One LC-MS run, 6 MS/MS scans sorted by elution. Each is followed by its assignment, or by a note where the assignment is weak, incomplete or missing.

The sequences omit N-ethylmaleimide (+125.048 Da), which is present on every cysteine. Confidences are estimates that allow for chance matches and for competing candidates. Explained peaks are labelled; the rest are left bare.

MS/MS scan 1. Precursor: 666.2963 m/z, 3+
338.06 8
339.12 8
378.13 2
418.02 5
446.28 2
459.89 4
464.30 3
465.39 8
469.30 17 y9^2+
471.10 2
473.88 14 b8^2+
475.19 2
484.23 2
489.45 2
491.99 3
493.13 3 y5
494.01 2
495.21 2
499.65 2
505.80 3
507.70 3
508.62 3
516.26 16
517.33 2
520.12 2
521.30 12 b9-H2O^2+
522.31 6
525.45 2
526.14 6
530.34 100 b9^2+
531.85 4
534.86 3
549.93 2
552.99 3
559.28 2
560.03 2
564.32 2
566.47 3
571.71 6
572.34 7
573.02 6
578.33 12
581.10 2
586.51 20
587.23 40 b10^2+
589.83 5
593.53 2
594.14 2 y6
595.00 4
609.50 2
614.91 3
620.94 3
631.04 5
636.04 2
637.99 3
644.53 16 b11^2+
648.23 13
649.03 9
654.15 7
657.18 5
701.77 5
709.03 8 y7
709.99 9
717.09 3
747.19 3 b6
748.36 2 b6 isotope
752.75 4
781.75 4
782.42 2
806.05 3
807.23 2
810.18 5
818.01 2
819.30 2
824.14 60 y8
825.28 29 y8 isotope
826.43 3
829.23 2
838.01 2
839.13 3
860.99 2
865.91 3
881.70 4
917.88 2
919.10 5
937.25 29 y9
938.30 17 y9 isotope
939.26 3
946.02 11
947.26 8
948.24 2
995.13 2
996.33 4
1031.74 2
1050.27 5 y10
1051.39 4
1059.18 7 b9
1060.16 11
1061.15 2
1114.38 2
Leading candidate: SNNHMYAQIIDDTDGSSK at M+1
Estimated probability: 99%
PTMs: none; Measured neutral mass: 1995.867 Da (M+1 peak); Residues whose order the peaks leave open: S1-Y6, A7-Q8, D14-K18

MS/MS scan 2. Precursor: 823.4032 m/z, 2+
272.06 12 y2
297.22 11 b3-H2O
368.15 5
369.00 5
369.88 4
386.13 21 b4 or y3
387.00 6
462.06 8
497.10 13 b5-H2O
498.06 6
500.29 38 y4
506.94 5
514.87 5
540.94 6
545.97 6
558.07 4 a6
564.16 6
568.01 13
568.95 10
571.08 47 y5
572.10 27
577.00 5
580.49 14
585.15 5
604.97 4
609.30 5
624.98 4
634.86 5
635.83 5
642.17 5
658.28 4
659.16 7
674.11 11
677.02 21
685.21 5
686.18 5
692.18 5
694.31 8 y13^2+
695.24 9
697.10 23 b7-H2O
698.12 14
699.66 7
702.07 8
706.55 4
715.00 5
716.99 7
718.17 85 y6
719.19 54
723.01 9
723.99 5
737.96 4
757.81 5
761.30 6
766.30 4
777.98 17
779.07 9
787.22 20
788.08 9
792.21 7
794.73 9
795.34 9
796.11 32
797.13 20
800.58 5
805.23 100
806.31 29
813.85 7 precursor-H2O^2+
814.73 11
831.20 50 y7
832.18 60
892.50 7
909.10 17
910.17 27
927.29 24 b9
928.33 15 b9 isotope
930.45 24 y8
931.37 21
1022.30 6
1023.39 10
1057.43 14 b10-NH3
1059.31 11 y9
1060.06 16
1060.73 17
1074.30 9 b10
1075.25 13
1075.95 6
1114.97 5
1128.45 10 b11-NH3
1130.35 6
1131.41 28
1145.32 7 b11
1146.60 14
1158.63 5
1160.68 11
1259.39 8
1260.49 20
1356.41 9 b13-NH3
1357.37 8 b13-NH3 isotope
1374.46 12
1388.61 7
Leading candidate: EQGAEAEVIFANNPR at M+1
Estimated probability: 98%
PTMs: none; Measured neutral mass: 1644.792 Da (M+1 peak); Residues whose order the peaks leave open: E1-Q2, G3-A6, P14-R15

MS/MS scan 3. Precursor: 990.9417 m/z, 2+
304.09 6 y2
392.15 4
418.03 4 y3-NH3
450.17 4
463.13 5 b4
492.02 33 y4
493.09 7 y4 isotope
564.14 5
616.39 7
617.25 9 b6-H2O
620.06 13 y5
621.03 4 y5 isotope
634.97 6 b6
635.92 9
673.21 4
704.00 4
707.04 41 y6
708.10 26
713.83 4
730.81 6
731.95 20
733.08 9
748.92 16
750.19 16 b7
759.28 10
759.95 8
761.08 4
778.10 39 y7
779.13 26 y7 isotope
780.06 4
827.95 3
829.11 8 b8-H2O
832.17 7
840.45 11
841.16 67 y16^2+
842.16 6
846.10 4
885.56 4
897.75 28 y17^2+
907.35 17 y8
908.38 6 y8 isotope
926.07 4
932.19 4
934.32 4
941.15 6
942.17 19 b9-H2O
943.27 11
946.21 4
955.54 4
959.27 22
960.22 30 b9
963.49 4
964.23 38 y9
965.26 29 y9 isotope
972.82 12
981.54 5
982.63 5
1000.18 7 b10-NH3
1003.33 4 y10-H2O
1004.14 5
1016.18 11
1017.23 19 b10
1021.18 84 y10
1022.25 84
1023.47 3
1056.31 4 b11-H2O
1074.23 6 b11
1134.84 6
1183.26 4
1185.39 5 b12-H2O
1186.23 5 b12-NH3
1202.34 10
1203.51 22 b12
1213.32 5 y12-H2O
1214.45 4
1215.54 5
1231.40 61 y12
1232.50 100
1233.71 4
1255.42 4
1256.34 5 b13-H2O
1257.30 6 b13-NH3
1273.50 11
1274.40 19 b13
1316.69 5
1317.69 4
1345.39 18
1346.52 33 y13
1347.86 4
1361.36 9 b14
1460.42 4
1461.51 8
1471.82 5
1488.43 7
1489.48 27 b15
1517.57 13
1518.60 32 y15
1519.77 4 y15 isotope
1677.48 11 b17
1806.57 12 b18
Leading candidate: ADIYGDN[+0.9840]PIGGEASQGMER
Estimated probability: 85%
PTMs: deamidation on N7; Measured neutral mass: 1979.869 Da; Residues whose order the peaks leave open: A1-D2, G5-D6, P8-I9, G16-M17

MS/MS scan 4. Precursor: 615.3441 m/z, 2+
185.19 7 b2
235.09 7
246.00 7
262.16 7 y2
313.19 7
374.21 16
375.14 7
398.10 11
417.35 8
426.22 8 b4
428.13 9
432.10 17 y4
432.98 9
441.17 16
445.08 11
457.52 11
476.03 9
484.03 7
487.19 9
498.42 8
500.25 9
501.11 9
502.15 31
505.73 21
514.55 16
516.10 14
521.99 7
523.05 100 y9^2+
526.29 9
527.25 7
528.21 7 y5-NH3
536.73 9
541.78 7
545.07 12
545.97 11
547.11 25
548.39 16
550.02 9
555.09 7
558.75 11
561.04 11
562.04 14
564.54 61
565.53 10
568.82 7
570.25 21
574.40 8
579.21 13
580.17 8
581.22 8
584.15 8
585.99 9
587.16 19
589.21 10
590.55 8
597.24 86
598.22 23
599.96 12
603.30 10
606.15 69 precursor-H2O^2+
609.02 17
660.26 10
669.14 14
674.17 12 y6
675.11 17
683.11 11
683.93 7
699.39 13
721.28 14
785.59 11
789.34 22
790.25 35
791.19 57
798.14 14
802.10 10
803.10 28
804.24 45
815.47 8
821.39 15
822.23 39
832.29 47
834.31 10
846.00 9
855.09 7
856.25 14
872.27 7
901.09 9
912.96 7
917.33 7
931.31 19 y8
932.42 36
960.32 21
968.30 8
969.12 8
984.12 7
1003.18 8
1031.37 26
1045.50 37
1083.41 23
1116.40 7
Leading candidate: LALQEELGLDK at M+1
Estimated probability: 95%
PTMs: none; Measured neutral mass: 1228.674 Da (M+1 peak); Residues whose order the peaks leave open: L1-A2, E6-L7, G8-L9, D10-K11

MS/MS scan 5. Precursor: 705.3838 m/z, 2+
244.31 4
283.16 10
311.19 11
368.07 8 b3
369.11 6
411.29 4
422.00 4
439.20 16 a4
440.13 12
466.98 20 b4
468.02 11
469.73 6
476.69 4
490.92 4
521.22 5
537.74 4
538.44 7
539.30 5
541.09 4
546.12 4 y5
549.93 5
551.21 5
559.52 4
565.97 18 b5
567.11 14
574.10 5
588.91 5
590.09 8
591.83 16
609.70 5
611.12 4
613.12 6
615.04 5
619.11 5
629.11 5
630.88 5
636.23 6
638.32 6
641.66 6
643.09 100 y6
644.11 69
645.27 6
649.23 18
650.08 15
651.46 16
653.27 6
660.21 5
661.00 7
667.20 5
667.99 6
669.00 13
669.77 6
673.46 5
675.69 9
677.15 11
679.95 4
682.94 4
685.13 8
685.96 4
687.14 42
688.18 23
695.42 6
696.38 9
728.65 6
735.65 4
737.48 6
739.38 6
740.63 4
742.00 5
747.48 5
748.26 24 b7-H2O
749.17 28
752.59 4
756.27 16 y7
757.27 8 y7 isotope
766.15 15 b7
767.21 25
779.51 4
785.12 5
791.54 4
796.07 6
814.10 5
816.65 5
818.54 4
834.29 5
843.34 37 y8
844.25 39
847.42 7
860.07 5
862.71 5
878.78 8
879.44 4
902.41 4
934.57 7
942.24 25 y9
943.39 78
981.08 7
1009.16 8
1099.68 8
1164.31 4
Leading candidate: YFGVVSIPGNVTR at M+1
Estimated probability: 99%
PTMs: none; Measured neutral mass: 1408.753 Da (M+1 peak); Residues whose order the peaks leave open: Y1-G3, G9-R13

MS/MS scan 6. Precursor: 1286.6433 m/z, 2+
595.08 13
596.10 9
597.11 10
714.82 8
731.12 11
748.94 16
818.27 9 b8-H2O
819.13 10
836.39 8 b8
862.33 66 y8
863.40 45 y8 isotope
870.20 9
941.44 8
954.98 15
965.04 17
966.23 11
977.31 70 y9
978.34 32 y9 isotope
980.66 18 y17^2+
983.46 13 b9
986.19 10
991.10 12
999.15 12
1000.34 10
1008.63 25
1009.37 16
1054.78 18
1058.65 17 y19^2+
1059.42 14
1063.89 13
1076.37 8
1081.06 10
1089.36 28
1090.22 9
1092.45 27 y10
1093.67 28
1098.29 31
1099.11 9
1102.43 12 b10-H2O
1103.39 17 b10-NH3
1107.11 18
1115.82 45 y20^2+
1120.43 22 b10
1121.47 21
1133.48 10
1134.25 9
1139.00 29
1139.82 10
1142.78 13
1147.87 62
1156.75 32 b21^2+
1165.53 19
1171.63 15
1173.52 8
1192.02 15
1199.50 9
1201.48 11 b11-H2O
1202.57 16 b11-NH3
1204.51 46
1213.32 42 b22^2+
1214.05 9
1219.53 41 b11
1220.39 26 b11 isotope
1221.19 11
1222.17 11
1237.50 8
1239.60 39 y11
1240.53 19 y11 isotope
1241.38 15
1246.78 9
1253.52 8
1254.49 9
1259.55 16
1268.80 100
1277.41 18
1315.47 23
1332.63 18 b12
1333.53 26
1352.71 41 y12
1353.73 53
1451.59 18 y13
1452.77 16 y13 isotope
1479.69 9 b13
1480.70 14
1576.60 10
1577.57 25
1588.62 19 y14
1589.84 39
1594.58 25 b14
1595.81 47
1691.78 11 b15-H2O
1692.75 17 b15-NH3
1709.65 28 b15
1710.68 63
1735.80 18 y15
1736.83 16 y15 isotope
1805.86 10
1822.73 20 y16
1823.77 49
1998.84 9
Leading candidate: EIVNVGHSFHVIFDDSSNQSVLK at M+1
Estimated probability: 65%
Lower-ranked matches: EIVNVGHSFHVIFDDSSN[+0.9840]QSVLK - 25%
Protein match: Carbonic anhydrase 1 (Ca1, P13634); Measured neutral mass: 2571.272 Da (M+1 peak)

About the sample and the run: Proteolytic enzyme: trypsin. The fragmentation method was CID, and the measurements were made on Orbitrap Fusion Lumos. Fragment masses are of low resolution, good to about 0.5 m/z.